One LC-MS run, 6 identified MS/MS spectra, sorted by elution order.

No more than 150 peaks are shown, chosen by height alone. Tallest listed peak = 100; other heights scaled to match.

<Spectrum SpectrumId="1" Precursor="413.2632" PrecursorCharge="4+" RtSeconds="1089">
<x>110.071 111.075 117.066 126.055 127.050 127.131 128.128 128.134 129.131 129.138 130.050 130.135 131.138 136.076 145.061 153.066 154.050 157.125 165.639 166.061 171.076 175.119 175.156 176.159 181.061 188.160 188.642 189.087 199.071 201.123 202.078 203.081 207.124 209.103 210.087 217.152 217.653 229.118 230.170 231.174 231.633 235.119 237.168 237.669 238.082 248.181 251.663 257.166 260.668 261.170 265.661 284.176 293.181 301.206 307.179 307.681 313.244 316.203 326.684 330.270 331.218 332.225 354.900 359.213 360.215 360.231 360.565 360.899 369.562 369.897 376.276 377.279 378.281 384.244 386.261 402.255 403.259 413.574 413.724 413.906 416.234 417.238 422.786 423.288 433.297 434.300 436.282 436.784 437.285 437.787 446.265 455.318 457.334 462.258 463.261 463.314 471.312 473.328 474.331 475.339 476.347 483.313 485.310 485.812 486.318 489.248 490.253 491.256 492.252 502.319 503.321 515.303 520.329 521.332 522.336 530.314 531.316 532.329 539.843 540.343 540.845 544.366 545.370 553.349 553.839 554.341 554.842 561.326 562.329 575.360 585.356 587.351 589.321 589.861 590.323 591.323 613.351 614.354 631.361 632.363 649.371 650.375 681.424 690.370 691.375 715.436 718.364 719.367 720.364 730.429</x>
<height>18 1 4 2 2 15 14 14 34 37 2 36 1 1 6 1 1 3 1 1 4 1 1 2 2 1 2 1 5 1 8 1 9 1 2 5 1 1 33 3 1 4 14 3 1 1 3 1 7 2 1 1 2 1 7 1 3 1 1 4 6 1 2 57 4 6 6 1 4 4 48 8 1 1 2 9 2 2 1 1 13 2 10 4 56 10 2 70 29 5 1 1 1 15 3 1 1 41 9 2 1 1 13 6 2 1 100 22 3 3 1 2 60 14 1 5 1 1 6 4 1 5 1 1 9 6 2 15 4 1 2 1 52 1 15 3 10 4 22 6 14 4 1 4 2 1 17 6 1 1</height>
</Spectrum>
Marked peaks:
ion	m/z
y_1	376.276
y_1++	188.642
y_2	473.328
y_2++	237.168
y_3	544.366
y_4	681.424
b_1	301.206
b_2	416.234
b_3	515.303
b_4++	436.784
b_5++	485.310
b_6++	553.839
b_6+++	369.562
y_2-H2O	455.318
imm. H	110.071
tag ion	230.170
tag reporter	127.131
tag reporter	128.128
tag reporter	128.134
tag reporter	129.131
tag reporter	129.138
tag reporter	130.135
tag reporter	131.138
imm. H iso1	111.075
tag ion iso1	231.174
y_2++ iso1	237.669
b_6+++ iso1	369.897
y_1 iso1	377.279
y_1 iso2	378.281
b_2 iso1	417.238
b_4++ iso1	437.285
b_4++ iso2	437.787
y_2 iso1	474.331
y_2 iso2	475.339
y_2 iso3	476.347
b_5++ iso1	485.812
y_3 iso1	545.370
b_6++ iso1	554.341
b_6++ iso2	554.842
Top hit: [TMT6plex]-ADVK[TMT6plex]PHAPK[TMT6plex] (prob. 99%)
Chemical formula: C67[13C]12H131N16[15N]3O18
Calculated monoisotopic mass: 1649.0233 Da

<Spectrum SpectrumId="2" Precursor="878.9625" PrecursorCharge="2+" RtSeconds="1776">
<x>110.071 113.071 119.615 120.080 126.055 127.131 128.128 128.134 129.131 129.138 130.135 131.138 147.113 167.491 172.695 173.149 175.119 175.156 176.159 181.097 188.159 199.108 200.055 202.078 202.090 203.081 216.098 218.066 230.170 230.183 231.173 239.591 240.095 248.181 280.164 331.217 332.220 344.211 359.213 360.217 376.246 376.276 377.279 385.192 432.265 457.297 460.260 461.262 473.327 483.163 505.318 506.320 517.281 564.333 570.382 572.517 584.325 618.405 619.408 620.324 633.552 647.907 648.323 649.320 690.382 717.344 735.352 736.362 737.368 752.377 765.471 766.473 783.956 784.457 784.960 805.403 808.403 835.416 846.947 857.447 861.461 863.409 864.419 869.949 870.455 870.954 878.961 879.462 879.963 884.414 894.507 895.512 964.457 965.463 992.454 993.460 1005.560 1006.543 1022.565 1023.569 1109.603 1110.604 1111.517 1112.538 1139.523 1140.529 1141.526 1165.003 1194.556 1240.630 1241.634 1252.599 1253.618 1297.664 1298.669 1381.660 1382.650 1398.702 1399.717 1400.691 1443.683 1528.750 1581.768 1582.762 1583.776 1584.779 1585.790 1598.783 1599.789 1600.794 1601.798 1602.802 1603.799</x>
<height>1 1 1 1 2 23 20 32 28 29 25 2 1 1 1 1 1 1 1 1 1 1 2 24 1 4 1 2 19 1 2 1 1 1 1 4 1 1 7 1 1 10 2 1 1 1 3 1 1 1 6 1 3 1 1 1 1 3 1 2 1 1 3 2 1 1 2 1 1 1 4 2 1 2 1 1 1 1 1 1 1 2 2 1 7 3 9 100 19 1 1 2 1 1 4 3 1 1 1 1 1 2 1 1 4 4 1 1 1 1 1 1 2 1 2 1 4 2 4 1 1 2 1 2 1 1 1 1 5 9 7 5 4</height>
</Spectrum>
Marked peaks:
ion	m/z
y_1	376.276
y_2	505.318
y_3	618.405
y_4	765.471
y_5	894.507
y_6	1022.565
y_7	1109.603
y_8	1240.630
y_9	1297.664
y_10	1398.702
b_1	359.213
b_2	460.260
b_3	517.281
b_4	648.323
b_5	735.352
b_6	863.409
b_7	992.454
b_8	1139.523
b_9	1252.599
b_10	1381.660
b_5-H2O	717.344
a_1	331.217
a_2	432.265
a_4	620.324
a_6	835.416
a_7	964.457
parent-H2O++	869.949
parent-NH3++	870.455
parent++	878.961
imm. F	120.080
tag ion	230.170
tag reporter	127.131
tag reporter	128.128
tag reporter	128.134
tag reporter	129.131
tag reporter	129.138
tag reporter	130.135
tag reporter	131.138
tag ion iso1	231.173
a_1 iso1	332.220
b_1 iso1	360.217
y_1 iso1	377.279
b_2 iso1	461.262
y_2 iso1	506.320
y_3 iso1	619.408
b_4 iso1	649.320
b_5 iso1	736.362
b_5 iso2	737.368
y_4 iso1	766.473
b_6 iso1	864.419
parent-NH3++ iso1	870.954
a_7 iso1	965.463
b_7 iso1	993.460
y_6 iso1	1023.569
y_7 iso1	1110.604
b_8 iso1	1140.529
b_8 iso2	1141.526
y_8 iso1	1241.634
Top hit: [TMT6plex]-ETGMSQEFIEK[TMT6plex] (prob. 99%)
Chemical formula: C71[13C]8H127N15[15N]2O25S
Calculated monoisotopic mass: 1755.9119 Da

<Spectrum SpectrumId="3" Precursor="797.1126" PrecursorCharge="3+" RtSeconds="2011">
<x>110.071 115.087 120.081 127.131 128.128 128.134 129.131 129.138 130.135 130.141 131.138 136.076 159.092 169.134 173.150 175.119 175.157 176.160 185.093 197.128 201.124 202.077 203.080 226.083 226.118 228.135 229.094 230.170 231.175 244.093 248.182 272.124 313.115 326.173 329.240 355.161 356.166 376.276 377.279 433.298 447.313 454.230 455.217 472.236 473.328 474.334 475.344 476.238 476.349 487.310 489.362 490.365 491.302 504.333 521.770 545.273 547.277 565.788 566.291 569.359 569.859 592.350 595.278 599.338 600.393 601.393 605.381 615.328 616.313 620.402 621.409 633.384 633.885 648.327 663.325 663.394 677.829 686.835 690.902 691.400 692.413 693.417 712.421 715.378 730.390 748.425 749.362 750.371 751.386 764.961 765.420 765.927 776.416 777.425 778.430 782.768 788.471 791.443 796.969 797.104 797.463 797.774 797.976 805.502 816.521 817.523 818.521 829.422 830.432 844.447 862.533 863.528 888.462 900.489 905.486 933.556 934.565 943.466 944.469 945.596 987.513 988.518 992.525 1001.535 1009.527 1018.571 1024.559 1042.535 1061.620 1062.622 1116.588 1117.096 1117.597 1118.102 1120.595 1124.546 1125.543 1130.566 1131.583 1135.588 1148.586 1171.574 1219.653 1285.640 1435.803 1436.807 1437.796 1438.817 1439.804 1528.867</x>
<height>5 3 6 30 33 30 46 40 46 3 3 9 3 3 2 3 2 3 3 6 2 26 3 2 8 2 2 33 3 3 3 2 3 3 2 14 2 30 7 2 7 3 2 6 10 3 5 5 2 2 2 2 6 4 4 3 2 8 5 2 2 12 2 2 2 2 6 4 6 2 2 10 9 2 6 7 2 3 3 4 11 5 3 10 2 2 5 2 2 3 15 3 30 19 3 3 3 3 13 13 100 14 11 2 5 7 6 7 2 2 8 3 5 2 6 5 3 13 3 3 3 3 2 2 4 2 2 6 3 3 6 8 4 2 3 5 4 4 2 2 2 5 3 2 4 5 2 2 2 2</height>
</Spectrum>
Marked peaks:
ion	m/z
y_1	376.276
y_2	504.333
y_3	605.381
y_4	692.413
y_5	805.502
y_7	933.556
y_8	1061.620
b_4	663.325
b_5	776.416
b_7	1001.535
b_8	1130.566
y_2-NH3	487.310
y_5-NH3	788.471
b_4-CH4SO	599.338
b_5-CH4SO	712.421
a_5	748.425
parent-NH3+++	791.443
parent+++	797.104
internal-PQE	355.161
internal-PQEV	454.230
tag ion	230.170
tag reporter	127.131
tag reporter	128.128
tag reporter	128.134
tag reporter	129.131
tag reporter	129.138
tag reporter	130.135
tag reporter	130.141
tag reporter	131.138
tag ion iso1	231.175
internal-PQE iso1	356.166
y_1 iso1	377.279
y_4 iso1	693.417
b_5 iso1	777.425
b_5 iso2	778.430
y_7 iso1	934.565
y_8 iso1	1062.622
Top hit: [TMT6plex]-AM[Oxidation]SQLPQEVVQAGISTQK[TMT6plex] (prob. 99%)
Chemical formula: C97[13C]8H179N25[15N]2O33S
Calculated monoisotopic mass: 2388.3088 Da

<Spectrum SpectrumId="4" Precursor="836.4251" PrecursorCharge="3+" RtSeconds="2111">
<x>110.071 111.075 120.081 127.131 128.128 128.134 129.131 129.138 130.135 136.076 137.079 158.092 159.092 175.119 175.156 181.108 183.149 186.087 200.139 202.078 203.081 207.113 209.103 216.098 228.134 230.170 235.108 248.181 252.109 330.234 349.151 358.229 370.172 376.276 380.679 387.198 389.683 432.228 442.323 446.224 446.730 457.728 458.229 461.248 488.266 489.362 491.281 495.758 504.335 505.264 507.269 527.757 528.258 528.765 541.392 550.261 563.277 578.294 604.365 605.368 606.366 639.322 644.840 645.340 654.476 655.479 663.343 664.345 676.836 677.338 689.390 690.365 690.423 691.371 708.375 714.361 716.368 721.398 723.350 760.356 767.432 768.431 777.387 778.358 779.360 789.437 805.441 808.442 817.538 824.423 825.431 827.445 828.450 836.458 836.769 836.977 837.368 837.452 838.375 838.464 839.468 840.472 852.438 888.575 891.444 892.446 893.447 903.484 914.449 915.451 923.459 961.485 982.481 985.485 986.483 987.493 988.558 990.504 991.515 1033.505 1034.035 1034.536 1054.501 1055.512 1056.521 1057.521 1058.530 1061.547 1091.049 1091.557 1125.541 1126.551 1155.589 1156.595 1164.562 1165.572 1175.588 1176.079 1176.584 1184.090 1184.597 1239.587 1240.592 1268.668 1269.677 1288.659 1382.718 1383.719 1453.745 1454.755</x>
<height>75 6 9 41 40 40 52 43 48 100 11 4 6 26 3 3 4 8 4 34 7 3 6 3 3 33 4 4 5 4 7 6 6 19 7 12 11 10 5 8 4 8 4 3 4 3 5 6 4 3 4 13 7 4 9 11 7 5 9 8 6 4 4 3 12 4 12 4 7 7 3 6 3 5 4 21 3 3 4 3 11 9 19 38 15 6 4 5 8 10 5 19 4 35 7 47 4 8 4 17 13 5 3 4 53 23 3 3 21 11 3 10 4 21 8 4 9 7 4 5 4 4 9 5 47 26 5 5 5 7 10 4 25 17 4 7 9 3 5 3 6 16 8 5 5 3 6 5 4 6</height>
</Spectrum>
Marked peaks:
ion	m/z
y_1	175.119
y_3	387.198
y_4	550.261
y_6	777.387
y_7	914.449
y_7++	457.728
y_8	985.485
y_9	1056.521
y_10	1155.589
y_10++	578.294
y_11	1268.668
y_12	1382.718
y_13	1453.745
b_1	358.229
b_2	505.264
b_5	778.358
b_6	891.444
b_7	1054.501
b_8	1125.541
b_9	1239.587
y_1-NH3	158.092
y_3-NH3	370.172
b_5-CH4SO	714.361
b_5-H2O	760.356
b_6-CH4SO	827.445
b_7-CH4SO	990.504
b_8-CH4SO	1061.547
b_9-CH4SO	1175.588
a_1	330.234
internal-AH-CO	181.108
internal-AN	186.087
internal-NL-CO	200.139
internal-YA-CO	207.113
internal-AH	209.103
internal-NL	228.134
internal-YA	235.108
internal-HN	252.109
internal-YAN	349.151
internal-HNLY	528.258
imm. H	110.071
imm. Y	136.076
tag ion	230.170
tag reporter	127.131
tag reporter	128.128
tag reporter	128.134
tag reporter	129.131
tag reporter	129.138
tag reporter	130.135
imm. H iso1	111.075
imm. Y iso1	137.079
y_7++ iso1	458.229
b_5 iso1	779.360
b_6-CH4SO iso1	828.450
b_6 iso1	892.446
b_6 iso2	893.447
y_7 iso1	915.451
y_8 iso1	986.483
y_8 iso2	987.493
b_7-CH4SO iso1	991.515
b_7 iso1	1055.512
y_9 iso1	1057.521
y_9 iso2	1058.530
b_8 iso1	1126.551
y_10 iso1	1156.595
b_9-CH4SO iso1	1176.584
b_9 iso1	1240.592
y_11 iso1	1269.677
y_12 iso1	1383.719
y_13 iso1	1454.755
Top hit: [TMT6plex]-QM[Oxidation]GTDIYANLVAAHNLYPDR (prob. 99%)
Chemical formula: C107[13C]4H172N29[15N]O34S
Calculated monoisotopic mass: 2506.2477 Da
Source protein: Type III pantothenate kinase (coaX, A0AAD0YX67)

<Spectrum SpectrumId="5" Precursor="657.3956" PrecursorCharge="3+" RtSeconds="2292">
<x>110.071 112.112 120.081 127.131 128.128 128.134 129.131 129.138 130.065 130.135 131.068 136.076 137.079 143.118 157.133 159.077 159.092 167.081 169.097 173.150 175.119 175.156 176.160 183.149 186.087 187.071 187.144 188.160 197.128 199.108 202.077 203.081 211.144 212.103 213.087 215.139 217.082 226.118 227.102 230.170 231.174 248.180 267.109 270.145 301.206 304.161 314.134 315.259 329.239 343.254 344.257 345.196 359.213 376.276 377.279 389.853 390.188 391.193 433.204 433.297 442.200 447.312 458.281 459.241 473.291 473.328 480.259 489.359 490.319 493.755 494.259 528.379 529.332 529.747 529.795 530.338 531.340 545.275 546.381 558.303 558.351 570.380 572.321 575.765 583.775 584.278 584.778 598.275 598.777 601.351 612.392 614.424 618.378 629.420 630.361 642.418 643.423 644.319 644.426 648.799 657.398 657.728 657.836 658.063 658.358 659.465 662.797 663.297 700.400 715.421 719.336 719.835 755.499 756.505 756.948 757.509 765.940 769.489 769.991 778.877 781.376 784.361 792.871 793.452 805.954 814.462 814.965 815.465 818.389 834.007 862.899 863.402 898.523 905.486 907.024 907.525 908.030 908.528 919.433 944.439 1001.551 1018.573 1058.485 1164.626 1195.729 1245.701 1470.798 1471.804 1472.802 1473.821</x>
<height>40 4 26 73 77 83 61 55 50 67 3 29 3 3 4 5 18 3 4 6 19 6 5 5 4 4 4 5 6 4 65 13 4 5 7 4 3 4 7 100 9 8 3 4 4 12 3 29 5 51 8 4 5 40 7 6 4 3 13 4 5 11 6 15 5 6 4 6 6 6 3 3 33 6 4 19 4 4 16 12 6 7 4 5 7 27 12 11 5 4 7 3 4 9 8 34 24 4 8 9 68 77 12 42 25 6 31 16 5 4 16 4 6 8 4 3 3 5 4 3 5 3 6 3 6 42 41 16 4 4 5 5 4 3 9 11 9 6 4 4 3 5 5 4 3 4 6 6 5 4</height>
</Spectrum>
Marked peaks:
ion	m/z
y_1	175.119
y_2	304.161
y_3	433.204
y_5	905.486
y_6	1018.573
y_8	1245.701
y_11++	765.940
y_12++	814.462
b_1	343.254
b_4	612.392
b_10++	769.489
b_11++	834.007
y_6-NH3	1001.551
y_12-NH3++	805.954
a_1	315.259
parent+++	657.398
tag ion	230.170
tag reporter	127.131
tag reporter	128.128
tag reporter	128.134
tag reporter	129.131
tag reporter	129.138
tag reporter	130.135
tag ion iso1	231.174
b_1 iso1	344.257
parent+++ iso1	657.728
parent+++ iso2	658.063
b_10++ iso1	769.991
y_12++ iso1	814.965
y_12++ iso2	815.465
Top hit: [TMT6plex]-IPTALNIIK[TMT6plex]DEER (prob. 99%)
Chemical formula: C82[13C]8H154N20[15N]2O26
Calculated monoisotopic mass: 1969.1614 Da
Source protein: SMC family ATPase (EU348_13925, A0A411DPD4)

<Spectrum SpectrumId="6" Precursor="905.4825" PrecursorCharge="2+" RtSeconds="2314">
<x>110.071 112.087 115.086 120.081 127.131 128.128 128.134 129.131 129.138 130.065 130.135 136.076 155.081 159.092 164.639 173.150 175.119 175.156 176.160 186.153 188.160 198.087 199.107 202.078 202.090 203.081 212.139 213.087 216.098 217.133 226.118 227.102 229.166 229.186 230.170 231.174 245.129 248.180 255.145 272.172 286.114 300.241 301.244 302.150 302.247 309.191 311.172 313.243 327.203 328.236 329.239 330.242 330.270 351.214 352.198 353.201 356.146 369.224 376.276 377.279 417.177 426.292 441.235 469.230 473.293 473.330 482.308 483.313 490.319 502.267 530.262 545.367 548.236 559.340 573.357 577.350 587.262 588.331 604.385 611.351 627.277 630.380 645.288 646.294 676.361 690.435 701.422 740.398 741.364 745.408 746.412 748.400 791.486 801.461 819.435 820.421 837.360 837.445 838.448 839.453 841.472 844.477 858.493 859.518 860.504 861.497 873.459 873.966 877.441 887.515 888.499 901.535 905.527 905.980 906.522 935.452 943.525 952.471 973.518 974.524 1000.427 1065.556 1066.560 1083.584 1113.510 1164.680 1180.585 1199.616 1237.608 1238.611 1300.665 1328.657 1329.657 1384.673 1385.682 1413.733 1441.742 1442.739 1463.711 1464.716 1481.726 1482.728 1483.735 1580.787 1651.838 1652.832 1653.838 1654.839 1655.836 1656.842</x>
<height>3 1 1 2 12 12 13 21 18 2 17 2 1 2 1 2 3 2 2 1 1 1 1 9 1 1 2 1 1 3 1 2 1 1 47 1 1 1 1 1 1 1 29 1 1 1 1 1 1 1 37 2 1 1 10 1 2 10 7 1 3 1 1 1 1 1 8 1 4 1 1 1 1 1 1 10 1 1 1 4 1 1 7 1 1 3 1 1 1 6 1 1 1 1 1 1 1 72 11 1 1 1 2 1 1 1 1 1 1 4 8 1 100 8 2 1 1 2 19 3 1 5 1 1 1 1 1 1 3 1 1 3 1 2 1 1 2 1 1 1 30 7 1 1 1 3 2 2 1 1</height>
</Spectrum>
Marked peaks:
ion	m/z
y_1	175.119
y_2	272.172
y_3	369.224
y_4	482.308
y_5	611.351
y_6	740.398
y_7	837.445
y_8	952.471
y_9	1065.556
y_10	1180.585
y_11	1237.608
y_12	1384.673
y_13	1481.726
y_13++	741.364
b_1	329.239
b_2	426.292
b_3	573.357
b_4	630.380
b_5	745.408
b_6	858.493
b_7	973.518
b_9	1199.616
b_10	1328.657
b_11	1441.742
y_2-NH3	255.145
y_3-H2O	351.214
y_3-NH3	352.198
y_7-H2O	819.435
y_7-NH3	820.421
y_8-NH3	935.452
y_13-H2O	1463.711
a_1	301.244
a_3	545.367
a_10	1300.665
internal-PE-CO	199.107
internal-DP	213.087
internal-PF-CO	217.133
internal-PE	227.102
internal-PF	245.129
internal-PFG	302.150
internal-PEE	356.146
internal-PFGD	417.177
internal-PEEI	469.230
internal-PFGDI	530.262
internal-PFGDID	645.288
imm. R-NH3	112.087
imm. F	120.081
tag ion	230.170
tag reporter	127.131
tag reporter	128.128
tag reporter	128.134
tag reporter	129.131
tag reporter	129.138
tag reporter	130.135
tag ion iso1	231.174
a_1 iso1	302.247
b_1 iso1	330.242
y_3-NH3 iso1	353.201
y_4 iso1	483.313
internal-PFGDID iso1	646.294
b_5 iso1	746.412
y_7 iso1	838.448
y_7 iso2	839.453
b_7 iso1	974.524
y_9 iso1	1066.560
y_11 iso1	1238.611
b_10 iso1	1329.657
y_12 iso1	1385.682
b_11 iso1	1442.739
y_13-H2O iso1	1464.716
y_13 iso1	1482.728
y_13 iso2	1483.735
Top hit: [TMT6plex]-VPFGDIDPEEIPPR (prob. 99%)
Chemical formula: C80[13C]4H129N18[15N]O25
Calculated monoisotopic mass: 1808.9512 Da

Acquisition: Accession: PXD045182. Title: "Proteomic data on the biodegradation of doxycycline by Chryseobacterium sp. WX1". Sample: Chryseobacterium sp. P567. Cells lysed in 8 M urea/1% SDS with sonication, BCA quantified, reduced, alkylated, digested; peptides TMT-labelled, pooled, fractionated by high-pH C18 UPLC; fractions analysed on Orbitrap Exploris 480. Sample conditions: strain: WX1; material: cells; time: 24 h; medium: doxycycline degradation medium. Proteins were subjected to digestion with trypsin. Instrument: Orbitrap Exploris 480 (fragmentation by HCD).